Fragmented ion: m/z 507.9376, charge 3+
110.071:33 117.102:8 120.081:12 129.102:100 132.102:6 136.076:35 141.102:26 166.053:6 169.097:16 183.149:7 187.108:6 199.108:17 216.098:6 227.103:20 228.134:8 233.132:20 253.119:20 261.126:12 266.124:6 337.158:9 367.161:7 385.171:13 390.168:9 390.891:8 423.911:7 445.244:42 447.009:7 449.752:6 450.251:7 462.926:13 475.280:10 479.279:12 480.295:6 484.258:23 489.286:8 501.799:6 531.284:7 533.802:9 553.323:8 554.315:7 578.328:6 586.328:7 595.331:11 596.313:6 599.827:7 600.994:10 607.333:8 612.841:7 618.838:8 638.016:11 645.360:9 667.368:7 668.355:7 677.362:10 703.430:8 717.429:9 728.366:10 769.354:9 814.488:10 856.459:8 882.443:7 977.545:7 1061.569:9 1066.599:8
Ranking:
1. APESAPLKSKM(ox)IYA	secure
Formula: C68H112N16O21S
Share of listed intensity explained: 26%
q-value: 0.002
Neutral mass: 1520.791 Da
Assignments: 136.076 immonium Y, 141.102 a2, 169.097 b2, 253.119 y2, 367.161 b4-H2O, 385.171 b4, 484.258 y13^3, 533.802 y9^2, 612.841 y11^2, 645.360 y12-CH4SO^2, 668.355 y12-H2O^2, 677.362 y12^2, 728.366 y6, 856.459 y7, 1066.599 y9

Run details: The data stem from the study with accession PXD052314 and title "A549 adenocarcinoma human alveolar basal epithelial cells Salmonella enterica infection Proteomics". Organisms in this study: Escherichia coli and Homo sapiens. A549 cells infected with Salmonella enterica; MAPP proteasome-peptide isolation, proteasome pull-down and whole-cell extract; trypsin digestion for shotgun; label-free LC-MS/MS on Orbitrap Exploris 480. Sample conditions: strain: A549; material: cells. Undigested sample; no protease applied. Tandem mass spectra were obtained on Orbitrap Exploris 480 by means of HCD fragmentation.